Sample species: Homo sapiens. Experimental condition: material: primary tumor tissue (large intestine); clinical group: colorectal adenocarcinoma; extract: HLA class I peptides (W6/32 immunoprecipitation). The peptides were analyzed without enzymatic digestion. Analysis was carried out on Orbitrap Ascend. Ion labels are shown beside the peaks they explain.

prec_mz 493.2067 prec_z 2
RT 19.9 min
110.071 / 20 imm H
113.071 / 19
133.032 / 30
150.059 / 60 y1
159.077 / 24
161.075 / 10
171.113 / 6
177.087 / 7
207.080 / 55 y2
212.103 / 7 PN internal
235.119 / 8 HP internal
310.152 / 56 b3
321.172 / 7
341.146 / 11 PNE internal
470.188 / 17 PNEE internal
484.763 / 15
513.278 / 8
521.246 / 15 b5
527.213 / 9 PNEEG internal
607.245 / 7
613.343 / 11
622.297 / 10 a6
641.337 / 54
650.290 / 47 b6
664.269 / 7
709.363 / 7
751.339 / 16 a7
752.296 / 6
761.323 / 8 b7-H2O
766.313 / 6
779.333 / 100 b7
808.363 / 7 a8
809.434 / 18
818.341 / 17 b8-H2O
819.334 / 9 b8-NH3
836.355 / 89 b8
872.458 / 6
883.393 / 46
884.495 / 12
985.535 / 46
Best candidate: TAHPNEEGM, probability 0.99
Monoisotopic mass: 984.3971 Da
Taxon: Homo sapiens
Precursor neutral mass: 984.399 Da
Residues the ladder does not order: T1-H3, P4-N5